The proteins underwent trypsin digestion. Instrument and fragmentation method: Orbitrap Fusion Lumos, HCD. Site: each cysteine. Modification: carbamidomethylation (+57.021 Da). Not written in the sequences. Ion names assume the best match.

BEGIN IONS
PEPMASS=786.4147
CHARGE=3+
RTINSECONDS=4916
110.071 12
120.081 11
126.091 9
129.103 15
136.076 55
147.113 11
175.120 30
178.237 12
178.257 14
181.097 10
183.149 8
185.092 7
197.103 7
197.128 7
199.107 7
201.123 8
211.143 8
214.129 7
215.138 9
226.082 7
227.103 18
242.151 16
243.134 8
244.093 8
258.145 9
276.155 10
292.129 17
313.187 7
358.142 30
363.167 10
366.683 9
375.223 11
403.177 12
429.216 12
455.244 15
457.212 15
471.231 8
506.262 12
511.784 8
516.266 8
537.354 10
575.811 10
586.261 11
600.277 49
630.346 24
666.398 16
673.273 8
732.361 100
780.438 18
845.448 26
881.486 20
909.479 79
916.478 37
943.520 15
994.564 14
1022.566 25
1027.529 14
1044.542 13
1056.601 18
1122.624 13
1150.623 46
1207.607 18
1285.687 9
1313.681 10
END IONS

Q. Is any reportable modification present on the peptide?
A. None to report.

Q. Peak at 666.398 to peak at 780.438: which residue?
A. The spacing of 114.040 matches asparagine (N), whose residue mass is 114.043.

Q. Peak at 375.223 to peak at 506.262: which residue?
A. Gap: 131.039 | Match: methionine (M) | Residue mass: 131.040

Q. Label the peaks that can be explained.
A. {"147.113": "y1 +K", "276.155": "y2 +E", "375.223": "y3 +V", "506.262": "y4 +M", "732.361": "y6 +PE", "366.683": "y6^2", "845.448": "y7 +L", "916.478": "y8 +A", "1044.542": "y9 +Q", "1207.607": "y10 +Y", "214.129": "b2 +GR", "537.354": "b5 +PIL", "666.398": "b6 +E", "780.438": "b7 +N", "909.479": "b8 +E", "455.244": "b8^2", "1022.566": "b9 +L", "511.784": "b9^2", "1150.623": "b10 +Q", "575.811": "b10^2", "1313.681": "b11 +Y", "129.103": "y1-H2O", "258.145": "y2-H2O", "1027.529": "y9-NH3", "197.103": "b2-NH3", "881.486": "a8", "994.564": "a9", "1122.624": "a10", "1285.687": "a11", "183.149": "internal PI-CO", "199.107": "internal PE-CO", "211.143": "internal PI", "215.138": "internal LE-CO", "226.082": "internal EN-H2O", "227.103": "internal PE", "242.151": "internal LQ", "243.134": "internal LE", "244.093": "internal EN", "292.129": "internal QY", "313.187": "internal QAL", "358.142": "internal PEM", "363.167": "internal YQA", "457.212": "internal PEMV", "471.231": "internal LPEM", "136.076": "imm Y"}

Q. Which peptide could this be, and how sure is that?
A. GRPILENELQYQALPEMVEK
Confidence in the match: 99%

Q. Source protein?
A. Transcriptional regulator, GntR family (Moth_1312, Q2RIW4), residues 154 to 173; number of other genes with the same peptide: 1.

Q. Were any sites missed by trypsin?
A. No, none.